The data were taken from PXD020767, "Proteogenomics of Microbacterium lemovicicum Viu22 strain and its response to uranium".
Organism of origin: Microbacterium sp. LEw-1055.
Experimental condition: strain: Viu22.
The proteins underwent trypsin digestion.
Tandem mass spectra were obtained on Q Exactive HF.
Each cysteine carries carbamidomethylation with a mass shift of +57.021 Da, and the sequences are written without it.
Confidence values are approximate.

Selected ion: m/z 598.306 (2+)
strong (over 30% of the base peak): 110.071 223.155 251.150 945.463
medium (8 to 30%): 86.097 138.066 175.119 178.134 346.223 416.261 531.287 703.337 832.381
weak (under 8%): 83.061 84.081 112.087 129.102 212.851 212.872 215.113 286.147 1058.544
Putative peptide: HILEGDDIAGR
Certainty: 99%
Molecular formula: C50H82N16O18
Share of listed intensity explained: 89%
Cleavages seen: 7 of 10
Stretches of unproven order: G5-D6, I8-G10
Fragment matches:
- L/I immonium, 86.097
- H immonium, 110.071
- R-NH3 immonium, 112.087
- y1, 175.119
- y2-NH3, 215.113
- a2, 223.155
- b2, 251.150
- y3-NH3, 286.147
- b3-H2O, 346.223
- y4, 416.261
- y5, 531.287
- y7, 703.337
- y8, 832.381
- y9, 945.463
- y10, 1058.544